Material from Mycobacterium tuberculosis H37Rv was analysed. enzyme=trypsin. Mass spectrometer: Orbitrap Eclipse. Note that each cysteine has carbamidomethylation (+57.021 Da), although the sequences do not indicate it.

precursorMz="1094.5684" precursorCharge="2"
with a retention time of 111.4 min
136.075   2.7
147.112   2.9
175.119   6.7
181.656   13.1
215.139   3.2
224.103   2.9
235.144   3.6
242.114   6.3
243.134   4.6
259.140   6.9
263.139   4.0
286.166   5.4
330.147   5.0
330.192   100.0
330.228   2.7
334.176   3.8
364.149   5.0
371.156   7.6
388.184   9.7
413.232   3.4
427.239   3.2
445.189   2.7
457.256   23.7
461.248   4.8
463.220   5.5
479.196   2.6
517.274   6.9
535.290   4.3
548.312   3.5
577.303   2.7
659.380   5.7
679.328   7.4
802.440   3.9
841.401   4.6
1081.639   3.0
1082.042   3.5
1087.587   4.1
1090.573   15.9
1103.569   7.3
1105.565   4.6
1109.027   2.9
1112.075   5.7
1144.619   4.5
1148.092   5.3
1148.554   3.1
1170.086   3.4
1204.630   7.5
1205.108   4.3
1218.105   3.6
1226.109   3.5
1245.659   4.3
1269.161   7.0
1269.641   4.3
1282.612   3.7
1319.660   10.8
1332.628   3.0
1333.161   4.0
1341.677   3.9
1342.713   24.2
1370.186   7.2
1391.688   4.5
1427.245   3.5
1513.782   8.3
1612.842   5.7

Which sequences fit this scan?
- VYAEIVGNPTGWVEIVASQR (prob. 90%)

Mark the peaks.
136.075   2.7 imm Y
147.112   2.9 ?
175.119   6.7 y1
181.656   13.1 ?
215.139   3.2 ?
224.103   2.9 ?
235.144   3.6 a2
242.114   6.3 ?
243.134   4.6 ?
259.140   6.9 ?
263.139   4.0 b2
286.166   5.4 ?
330.147   5.0 ?
330.192   100.0 ?
330.228   2.7 ?
334.176   3.8 b3
364.149   5.0 ?
371.156   7.6 ?
388.184   9.7 ?
413.232   3.4 ?
427.239   3.2 ?
445.189   2.7 ?
457.256   23.7 ?
461.248   4.8 y4
463.220   5.5 b4
479.196   2.6 ?
517.274   6.9 ?
535.290   4.3 ?
548.312   3.5 ?
577.303   2.7 ?
659.380   5.7 ?
679.328   7.4 ?
802.440   3.9 y7
841.401   4.6 ?
1081.639   3.0 ?
1082.042   3.5 ?
1087.587   4.1 y9
1090.573   15.9 ?
1103.569   7.3 ?
1105.565   4.6 ?
1109.027   2.9 ?
1112.075   5.7 ?
1144.619   4.5 y10
1148.092   5.3 ?
1148.554   3.1 ?
1170.086   3.4 ?
1204.630   7.5 ?
1205.108   4.3 ?
1218.105   3.6 ?
1226.109   3.5 ?
1245.659   4.3 y11
1269.161   7.0 ?
1269.641   4.3 b12-H2O
1282.612   3.7 ?
1319.660   10.8 ?
1332.628   3.0 ?
1333.161   4.0 ?
1341.677   3.9 ?
1342.713   24.2 y12
1370.186   7.2 ?
1391.688   4.5 ?
1427.245   3.5 ?
1513.782   8.3 y14
1612.842   5.7 y15

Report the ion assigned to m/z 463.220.
m/z 463.220 is assigned as b4, that is, the first 4 residues (VYAE), charge 1+.

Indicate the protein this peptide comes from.
ESX-1 secretion-associated protein EspG1 (espG1, P96210), residues 188 to 207.

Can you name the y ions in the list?
y1, y4, y7, y9, y10, y11, y12, y14 and y15.